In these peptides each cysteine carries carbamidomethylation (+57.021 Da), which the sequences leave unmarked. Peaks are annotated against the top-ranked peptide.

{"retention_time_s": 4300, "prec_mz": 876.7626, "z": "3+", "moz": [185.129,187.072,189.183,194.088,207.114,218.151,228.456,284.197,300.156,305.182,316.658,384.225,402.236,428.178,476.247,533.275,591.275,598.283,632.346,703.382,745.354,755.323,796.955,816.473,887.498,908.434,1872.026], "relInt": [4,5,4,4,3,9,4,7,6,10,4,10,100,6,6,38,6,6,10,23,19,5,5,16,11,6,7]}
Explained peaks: 218.151 [y2+], 305.182 [y3+], 402.236 [y4+], 533.275 [y5+], 632.346 [y6+], 703.382 [y7+], 816.473 [y8+], 887.498 [y9+], 384.225 [y4-H2O+], 598.283 [b7-H2O+], 745.354 [b8-H2O+], 185.129 [internal LA], 187.072 [internal DA], 284.197 [internal LAV], 300.156 [internal LAD]
Best match: VATASDAFVELADACGYALAVMPSAK
Reliability: 0.90
Modified residues: only the fixed ones; Error: +1.8 ppm; Bond coverage: 8 of 25; Observed mass: 2627.266 Da; Order taken from the database: V1-Y17, A25-K26

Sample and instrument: Sample source (organism): Glycine max. Recorded for this sample: strain: Williams 82; material: stem; genotype: GmIFS2-YFP transgenic; treatment: Sclerotinia sclerotiorum infection; extract: anti-GFP co-immunoprecipitation. The protease here was trypsin. The instrument in this experiment was Q Exactive.